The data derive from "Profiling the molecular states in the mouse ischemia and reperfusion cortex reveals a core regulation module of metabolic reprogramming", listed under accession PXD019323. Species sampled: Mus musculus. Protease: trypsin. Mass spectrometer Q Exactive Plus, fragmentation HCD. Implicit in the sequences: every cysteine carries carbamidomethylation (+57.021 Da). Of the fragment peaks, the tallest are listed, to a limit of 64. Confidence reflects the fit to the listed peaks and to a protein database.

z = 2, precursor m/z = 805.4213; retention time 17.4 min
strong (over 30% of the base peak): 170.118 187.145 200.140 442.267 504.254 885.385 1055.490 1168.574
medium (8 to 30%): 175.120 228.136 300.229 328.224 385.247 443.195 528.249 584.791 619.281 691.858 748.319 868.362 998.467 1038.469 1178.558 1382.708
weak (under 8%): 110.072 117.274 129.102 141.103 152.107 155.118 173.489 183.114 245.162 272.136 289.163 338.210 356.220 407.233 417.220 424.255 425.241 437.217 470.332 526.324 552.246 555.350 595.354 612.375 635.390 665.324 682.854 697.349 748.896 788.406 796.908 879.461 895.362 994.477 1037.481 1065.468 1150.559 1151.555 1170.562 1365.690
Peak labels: 175.120 y1+ +R | 289.163 y2+ +N | 417.220 y3+ +Q | 504.254 y4+ +S | 619.281 y5+ +D | 748.319 y6+ +E | 885.385 y7+ +H | 443.195 y7++ | 998.467 y8+ +I | 1055.490 y9+ +G | 528.249 y9++ | 1168.574 y10+ +L | 584.791 y10++ | 1382.708 y11+ +K(hib) | 691.858 y11++ | 228.136 b2+ +NI | 442.267 b3+ +K(hib) | 555.350 b4+ +L | 612.375 b5+ +G | 272.136 y2-NH3+ | 868.362 y7-NH3+ | 1037.481 y9-H2O+ | 1038.469 y9-NH3+ | 1150.559 y10-H2O+ | 1151.555 y10-NH3+ | 1365.690 y11-NH3+ | 682.854 y11-H2O++ | 424.255 b3-H2O+ | 425.241 b3-NH3+ | 200.140 a2+ | 796.908 precursor-NH3++ | 300.229 int. IK(hib)-CO | 328.224 int. IK(hib) | 385.247 int. K(hib)LG | 437.217 int. GIHE | 110.072 imm H
Proposed peptide: NIK(hib)LGIHEDSQNR, probability 0.90
PTMs: hydroxyisobutyrylation on K3 | Formula: C67H112N22O24 | Theoretical neutral mass: 1608.8220 Da | Precursor error: +3.8 ppm | Share of listed intensity explained: 75% | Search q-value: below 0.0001 | From protein: Heat shock protein HSP 90-alpha (Hsp90aa1, P07901) | Protein positions: 445-457 | Species: Mus musculus